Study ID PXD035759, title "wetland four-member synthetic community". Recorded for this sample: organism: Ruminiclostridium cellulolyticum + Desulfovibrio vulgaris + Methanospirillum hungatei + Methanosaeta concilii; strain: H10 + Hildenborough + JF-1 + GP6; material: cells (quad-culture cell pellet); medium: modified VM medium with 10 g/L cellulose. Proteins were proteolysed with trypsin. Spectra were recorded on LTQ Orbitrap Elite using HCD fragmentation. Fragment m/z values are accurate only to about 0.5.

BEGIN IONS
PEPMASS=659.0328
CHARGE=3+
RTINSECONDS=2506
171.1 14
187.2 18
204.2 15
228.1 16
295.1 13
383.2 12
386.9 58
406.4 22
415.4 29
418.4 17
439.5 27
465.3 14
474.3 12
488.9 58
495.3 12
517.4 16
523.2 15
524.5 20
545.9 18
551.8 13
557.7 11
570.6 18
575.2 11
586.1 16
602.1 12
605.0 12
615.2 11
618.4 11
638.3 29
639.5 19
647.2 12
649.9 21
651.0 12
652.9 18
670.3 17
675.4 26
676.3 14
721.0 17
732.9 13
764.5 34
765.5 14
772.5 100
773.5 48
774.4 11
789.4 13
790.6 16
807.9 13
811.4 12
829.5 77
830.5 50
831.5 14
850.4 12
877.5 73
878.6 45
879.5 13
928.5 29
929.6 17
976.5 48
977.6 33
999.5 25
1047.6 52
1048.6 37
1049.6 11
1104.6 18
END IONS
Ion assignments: y8+ = 772.5, y9+ = 829.5, b8+ = 877.5, y8++ = 386.9, b9++ = 488.9, b10+ = 1047.6, y9+ M+1 = 830.5, b9+ = 976.5, y8+ M+1 = 773.5, b8+ M+1 = 878.6, b10+ M+1 = 1048.6, b7+ = 764.5, b9+ M+1 = 977.6, y9++ = 415.4, y10+ = 928.5, b8++ = 439.5, y7+ = 675.4, y11+ = 999.5, b10++ = 524.5, y2-NH3+ = 187.2, y10+ M+1 = 929.6, y4+ = 418.4, b15-H2O++ = 721.0, y5+ = 517.4, y2+ = 204.2, b4+ = 465.3, y7+ M+1 = 676.3, b7+ M+1 = 765.5, y6+ = 618.4
Putative IDs: {"E(-h2o)KPQVAEIVAVGPGTVVDGK": "70%", "EKPQVAE(-h2o)IVAVGPGTVVDGK": "15%"}
Too few site-determining ions to place the modification firmly.
Protein: Co-chaperonin GroES (groES, B8I5V9); Protein positions: 33-52